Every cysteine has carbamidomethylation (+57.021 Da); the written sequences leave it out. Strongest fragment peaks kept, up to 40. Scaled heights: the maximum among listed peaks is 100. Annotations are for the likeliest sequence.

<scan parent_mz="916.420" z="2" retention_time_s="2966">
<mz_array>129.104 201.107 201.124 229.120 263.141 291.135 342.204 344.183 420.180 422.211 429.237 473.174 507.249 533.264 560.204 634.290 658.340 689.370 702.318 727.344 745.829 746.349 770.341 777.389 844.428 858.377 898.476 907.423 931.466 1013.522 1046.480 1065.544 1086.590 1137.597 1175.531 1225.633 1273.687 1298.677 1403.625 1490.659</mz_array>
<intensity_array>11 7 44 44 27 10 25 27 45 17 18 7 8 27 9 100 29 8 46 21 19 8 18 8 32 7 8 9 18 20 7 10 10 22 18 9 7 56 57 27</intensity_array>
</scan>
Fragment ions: {"y4": 422.211, "y6 +PD": 634.290, "y8 +PI": 844.428, "y9 +S": 931.466, "y10 +D": 1046.480, "y11 +E": 1175.531, "y13 +PM": 1403.625, "y13++": 702.318, "y14 +S": 1490.659, "y14++": 745.829, "b2 +N(deam)I": 229.120, "b3 +I": 342.204, "b4 +S": 429.237, "y1-H2O": 129.104, "a2": 201.124, "p-H2O++": 907.423, "internal PMED": 473.174, "internal PMEDS": 560.204}
Rank 1: N(deam)IISPMEDSPIPDMSGK, probable
Molecular formula: C77H126N18O29S2
Monoisotopic mass: 1830.8380 Da
Share of listed intensity explained: 56%
Cleavages seen: 9 of 16
Order not fixed by the main ion series: N1-I2, P5-M6, P10-I11, P12-D13, M14-K17

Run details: Derived from Homo sapiens. Fragmentation method: HCD.